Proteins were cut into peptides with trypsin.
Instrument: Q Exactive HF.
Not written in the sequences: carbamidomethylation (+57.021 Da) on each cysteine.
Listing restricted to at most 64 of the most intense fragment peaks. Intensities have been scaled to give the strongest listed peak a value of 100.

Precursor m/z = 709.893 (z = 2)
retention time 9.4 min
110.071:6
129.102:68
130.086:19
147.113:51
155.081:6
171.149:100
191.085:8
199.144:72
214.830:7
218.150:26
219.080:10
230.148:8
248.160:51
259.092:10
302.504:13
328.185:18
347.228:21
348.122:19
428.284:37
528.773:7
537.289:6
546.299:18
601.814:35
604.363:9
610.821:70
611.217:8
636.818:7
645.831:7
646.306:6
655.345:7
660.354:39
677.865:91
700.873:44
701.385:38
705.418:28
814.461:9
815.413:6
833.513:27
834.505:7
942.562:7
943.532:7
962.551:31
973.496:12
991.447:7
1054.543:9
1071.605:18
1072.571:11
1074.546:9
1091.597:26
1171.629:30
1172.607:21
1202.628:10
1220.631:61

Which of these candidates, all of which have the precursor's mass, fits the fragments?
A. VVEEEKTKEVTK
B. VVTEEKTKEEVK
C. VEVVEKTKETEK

VVEEEKTKEVTK, option A.

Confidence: 0.99
Marked peaks: a2 at 171.149; b2 at 199.144; y10++ at 610.821; y1-H2O at 129.102; y10 at 1220.631; y2 at 248.160; y1 at 147.113; precursor-H2O++ at 700.873; y11++ at 660.354; precursor-NH3++ at 701.385; y10-H2O++ at 601.814; y8 at 962.551; b10 at 1171.629; y6 at 705.418; y7 at 833.513; y9 at 1091.597; y3 at 347.228; y1-NH3 at 130.086; b3 at 328.185; y9++ at 546.299; internal EE at 259.092; y10-H2O at 1202.628; y5 at 604.363; b9-H2O at 1054.543; y2-H2O at 230.148; b7 at 815.413; y9-H2O++ at 537.289
Further peaks fit a co-eluting peptide: M(ox)AEEKKEEPLAK, 2+, precursor 709.86. Ions: y2 at 218.150; b2 at 219.080; b3 at 348.122; y4 at 428.284; y7 at 814.461; y8 at 942.562; y9 at 1071.605